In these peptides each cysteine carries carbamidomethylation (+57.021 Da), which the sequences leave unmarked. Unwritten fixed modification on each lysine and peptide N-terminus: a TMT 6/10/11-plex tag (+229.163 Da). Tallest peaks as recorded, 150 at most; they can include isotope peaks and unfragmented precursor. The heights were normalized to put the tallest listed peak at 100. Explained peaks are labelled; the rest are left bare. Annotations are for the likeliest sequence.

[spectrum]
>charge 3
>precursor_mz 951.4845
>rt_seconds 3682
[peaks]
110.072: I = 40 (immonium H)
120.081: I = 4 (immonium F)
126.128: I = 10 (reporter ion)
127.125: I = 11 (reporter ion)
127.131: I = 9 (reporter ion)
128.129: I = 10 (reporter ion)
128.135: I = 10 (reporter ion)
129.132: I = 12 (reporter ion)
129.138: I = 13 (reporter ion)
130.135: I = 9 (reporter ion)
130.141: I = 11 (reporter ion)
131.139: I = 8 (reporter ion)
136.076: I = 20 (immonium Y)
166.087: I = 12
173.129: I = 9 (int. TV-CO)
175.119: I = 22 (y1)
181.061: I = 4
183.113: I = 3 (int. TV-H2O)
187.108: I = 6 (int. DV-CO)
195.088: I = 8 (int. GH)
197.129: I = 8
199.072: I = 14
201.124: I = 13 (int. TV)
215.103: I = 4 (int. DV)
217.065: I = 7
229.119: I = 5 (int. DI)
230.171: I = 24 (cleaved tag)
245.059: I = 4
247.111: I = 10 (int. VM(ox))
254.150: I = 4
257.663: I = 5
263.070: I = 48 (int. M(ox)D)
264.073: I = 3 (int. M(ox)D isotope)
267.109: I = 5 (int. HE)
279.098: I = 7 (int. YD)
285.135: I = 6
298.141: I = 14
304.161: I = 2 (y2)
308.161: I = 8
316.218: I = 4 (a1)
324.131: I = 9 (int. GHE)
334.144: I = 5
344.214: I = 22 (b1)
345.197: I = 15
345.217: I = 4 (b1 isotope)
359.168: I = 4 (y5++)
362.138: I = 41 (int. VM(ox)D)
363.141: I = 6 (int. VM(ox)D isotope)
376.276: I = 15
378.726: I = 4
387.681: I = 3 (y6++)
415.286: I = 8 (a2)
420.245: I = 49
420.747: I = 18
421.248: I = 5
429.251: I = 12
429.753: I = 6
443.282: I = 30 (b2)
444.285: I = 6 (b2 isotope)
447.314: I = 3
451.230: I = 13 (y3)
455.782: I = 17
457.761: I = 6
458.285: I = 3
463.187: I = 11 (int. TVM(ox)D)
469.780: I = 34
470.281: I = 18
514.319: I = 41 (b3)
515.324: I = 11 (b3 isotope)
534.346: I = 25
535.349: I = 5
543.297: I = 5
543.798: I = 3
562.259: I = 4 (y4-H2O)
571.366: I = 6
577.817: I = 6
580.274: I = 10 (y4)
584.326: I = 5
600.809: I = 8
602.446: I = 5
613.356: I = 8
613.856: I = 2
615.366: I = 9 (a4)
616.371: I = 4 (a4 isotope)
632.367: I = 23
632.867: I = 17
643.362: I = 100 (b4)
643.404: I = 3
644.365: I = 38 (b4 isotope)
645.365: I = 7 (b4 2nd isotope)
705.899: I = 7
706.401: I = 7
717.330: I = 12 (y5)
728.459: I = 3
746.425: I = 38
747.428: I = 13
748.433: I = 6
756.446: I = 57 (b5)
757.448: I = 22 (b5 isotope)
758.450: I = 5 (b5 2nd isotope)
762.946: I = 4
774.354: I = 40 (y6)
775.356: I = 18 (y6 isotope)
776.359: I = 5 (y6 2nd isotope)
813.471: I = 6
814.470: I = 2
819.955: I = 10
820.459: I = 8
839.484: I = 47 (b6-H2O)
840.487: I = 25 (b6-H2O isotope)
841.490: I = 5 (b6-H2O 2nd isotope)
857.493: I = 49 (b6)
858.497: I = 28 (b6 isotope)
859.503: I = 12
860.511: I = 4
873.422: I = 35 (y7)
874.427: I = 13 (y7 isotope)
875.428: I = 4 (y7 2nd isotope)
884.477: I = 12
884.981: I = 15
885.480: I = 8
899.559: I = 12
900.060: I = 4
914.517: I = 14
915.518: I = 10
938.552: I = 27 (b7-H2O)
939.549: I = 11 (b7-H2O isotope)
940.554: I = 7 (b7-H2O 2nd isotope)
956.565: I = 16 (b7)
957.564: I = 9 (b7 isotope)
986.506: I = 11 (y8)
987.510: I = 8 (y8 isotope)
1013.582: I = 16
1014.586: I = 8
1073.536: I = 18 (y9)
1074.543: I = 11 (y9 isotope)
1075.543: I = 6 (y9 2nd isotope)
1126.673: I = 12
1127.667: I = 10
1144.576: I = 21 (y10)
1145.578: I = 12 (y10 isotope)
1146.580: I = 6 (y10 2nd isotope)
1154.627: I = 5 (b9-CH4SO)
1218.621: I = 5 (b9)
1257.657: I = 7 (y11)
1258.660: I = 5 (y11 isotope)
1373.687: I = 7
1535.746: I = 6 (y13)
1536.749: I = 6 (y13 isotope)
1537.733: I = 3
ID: NVAELTVM(ox)DVYDIASLVGHEFER
Reliability: near certain
Also possible: none close
Chemical formula: C123[13C]4H199N30[15N]O41S | Precursor error: +1.8 ppm | Explained intensity: 66% | Source protein: RILP-like protein 1 (Rilpl1, Q9JJC6) | Location: 18-40
Likely co-fragmented peptide: DILATNGVIHFIDELLIPDSAK, charge 3, m/z 951.55; its peaks: y1 = 376.276, y2 = 447.314, b2 = 458.285, y3 = 534.346, b3 = 571.366, y5 = 746.425, y6 = 859.503, b7 = 914.517, b8 = 1013.582, b9 = 1126.673

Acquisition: The sample was prepared from Mus musculus. Sample conditions: strain: C57BL/6 background; material: tibialis anterior muscle; health: mixed: healthy and Duchenne muscular dystrophy models; multiplexed genotypes: wild type, mdx, mdx52 (3 mice each); fraction: IEF fraction 26. Proteins were proteolysed with trypsin. Peptides were fragmented with HCD and the spectra were recorded on Q Exactive.